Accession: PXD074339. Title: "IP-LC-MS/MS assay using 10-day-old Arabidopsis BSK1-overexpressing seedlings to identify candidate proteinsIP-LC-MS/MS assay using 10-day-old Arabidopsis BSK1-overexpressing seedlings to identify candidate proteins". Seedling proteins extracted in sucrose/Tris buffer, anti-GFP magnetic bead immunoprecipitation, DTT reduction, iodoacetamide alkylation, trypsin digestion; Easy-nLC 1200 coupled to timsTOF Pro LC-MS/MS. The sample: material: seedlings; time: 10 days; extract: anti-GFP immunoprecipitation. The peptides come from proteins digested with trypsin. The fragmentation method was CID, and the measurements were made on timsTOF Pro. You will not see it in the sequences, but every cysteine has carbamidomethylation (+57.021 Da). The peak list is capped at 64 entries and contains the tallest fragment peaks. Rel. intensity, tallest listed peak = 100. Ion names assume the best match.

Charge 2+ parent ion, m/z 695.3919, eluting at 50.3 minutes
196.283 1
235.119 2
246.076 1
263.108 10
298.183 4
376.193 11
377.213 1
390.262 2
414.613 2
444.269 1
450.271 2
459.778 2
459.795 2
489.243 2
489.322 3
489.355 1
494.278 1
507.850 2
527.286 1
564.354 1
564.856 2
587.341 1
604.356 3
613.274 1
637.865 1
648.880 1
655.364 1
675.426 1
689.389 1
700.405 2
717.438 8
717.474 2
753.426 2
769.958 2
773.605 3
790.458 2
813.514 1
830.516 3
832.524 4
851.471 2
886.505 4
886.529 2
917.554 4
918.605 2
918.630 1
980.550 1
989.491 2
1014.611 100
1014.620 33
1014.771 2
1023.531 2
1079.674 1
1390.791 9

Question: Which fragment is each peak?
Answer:
mz,ion
489.32,y4
604.36,y5
717.44,y6
830.52,y7
917.55,y8
1014.61,y9
564.35,y10++
263.11,b2
376.19,b3
700.41,y6-NH3
450.27,y8-H2O++
655.36,b6-H2O
298.18,internal-IPS

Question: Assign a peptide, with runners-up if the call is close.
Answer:
1) DFIPSILDVSRK (high)